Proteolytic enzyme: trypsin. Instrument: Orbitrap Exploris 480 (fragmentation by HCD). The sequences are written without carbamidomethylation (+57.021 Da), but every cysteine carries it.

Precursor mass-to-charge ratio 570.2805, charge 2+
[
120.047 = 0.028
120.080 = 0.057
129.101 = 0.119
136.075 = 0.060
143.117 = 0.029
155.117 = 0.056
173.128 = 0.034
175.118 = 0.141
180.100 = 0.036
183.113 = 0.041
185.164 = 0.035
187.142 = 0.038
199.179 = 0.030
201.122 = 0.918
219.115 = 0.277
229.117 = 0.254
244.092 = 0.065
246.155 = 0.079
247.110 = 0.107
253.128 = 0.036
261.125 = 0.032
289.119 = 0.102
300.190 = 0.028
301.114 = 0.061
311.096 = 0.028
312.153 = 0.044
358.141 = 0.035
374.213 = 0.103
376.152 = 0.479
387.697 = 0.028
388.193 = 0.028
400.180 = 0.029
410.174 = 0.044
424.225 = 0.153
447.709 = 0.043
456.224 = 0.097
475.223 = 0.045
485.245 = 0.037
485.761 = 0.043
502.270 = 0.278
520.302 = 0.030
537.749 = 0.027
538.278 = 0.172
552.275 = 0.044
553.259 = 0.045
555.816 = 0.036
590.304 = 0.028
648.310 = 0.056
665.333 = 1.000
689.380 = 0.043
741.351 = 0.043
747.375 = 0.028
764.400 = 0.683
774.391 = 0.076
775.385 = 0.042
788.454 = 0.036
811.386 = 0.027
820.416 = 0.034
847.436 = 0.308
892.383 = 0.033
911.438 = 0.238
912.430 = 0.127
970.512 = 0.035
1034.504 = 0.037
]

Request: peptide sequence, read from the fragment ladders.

The 2+ precursor at m/z 570.2805 corresponds to a neutral mass of 1138.546 Da.

Take water plus a proton (19.018) as the start and read the y series from the C-terminus:
y1 175.118: +156.100 = R
y2 246.155: +71.037 = A
y3 374.213: +128.058 = Q
y4 502.270: +128.057 = Q
y5 665.333: +163.063 = Y
y6 764.400: +99.067 = V
y7 911.438: +147.038 = M(+15.99)
Beyond the last y ion, up to the whole peptide (MH+): 228.12 = a gap consistent with D + L/I, or E + V

The b ladder begins at 1.007 (a proton) and is read from the N-terminus:
b2 229.117: +228.110 = a gap consistent with D + L/I, or E + V, or M + P
b3 376.152: +147.035 = M(+15.99)
b4 475.223: +99.071 = V

Putting the steps together: [228.110]M[+15.9949]VYQQAR. This is not a full sequence.

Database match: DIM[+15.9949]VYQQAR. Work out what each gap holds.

228.110 = DI (calculated 228.111)
The whole peptide comes to 1138.544 Da, against 1138.546 measured.

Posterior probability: 99%
Marked peaks:
ion	m/z
y1	175.118
y2	246.155
y3	374.213
y4	502.270
y5	665.333
y6	764.400
y7	911.438
y7 2+	456.224
b2	229.117
b3	376.152
b4	475.223
y4-NH3	485.245
y5-NH3	648.310
y6-NH3	747.375
y7-CH4SO	847.436
y7-CH4SO 2+	424.225
y7-NH3 2+	447.709
b3-CH4SO	312.153
b3-H2O	358.141
a2	201.122
prec-CH4SO 2+	538.278
int M[+15.9949]V-CO	219.115
int M[+15.9949]V	247.110
int IM[+15.9949]	261.125
int M[+15.9949]VY	410.174
imm(Y)	136.075